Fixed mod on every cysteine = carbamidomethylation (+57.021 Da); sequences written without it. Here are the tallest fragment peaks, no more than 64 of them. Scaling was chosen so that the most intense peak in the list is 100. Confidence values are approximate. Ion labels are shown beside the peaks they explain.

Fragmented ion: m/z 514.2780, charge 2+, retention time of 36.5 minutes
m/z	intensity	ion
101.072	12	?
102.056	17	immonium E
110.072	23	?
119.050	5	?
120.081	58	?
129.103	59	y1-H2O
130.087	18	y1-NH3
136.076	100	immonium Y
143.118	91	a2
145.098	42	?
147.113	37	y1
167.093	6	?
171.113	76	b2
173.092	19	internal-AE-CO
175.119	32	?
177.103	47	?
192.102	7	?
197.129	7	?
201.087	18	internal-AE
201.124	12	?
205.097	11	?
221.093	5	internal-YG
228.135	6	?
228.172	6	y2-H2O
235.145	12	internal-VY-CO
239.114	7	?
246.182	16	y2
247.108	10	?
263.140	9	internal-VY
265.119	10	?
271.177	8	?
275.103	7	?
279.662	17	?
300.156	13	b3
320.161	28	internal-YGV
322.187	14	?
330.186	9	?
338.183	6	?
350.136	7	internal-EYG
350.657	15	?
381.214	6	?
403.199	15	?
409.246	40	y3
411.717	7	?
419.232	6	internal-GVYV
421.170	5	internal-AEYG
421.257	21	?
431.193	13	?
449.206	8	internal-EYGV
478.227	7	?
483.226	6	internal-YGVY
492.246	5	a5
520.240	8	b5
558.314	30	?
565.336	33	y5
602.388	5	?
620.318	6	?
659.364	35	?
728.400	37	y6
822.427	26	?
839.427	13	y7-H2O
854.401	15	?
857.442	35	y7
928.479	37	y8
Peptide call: VAEYGVYVK
Confidence: very strong, 99%
PTMs: none
Molecular formula: C49H74N10O14
Theoretical neutral mass: 1026.5386 Da
Mass error: +2.8 ppm
Observed mass: 1026.541 Da
Peptide ends: one end was not made by the enzyme
Order taken from the database: none

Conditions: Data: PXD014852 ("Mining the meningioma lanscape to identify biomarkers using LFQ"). The sample originates from Homo sapiens. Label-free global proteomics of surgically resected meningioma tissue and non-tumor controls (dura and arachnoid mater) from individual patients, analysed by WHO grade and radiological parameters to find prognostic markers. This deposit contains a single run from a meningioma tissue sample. Conditions of this sample: material: brain tumor tissue; clinical group: meningioma. Proteolytic enzyme: trypsin. MS2 spectra: HCD, acquired on Q Exactive.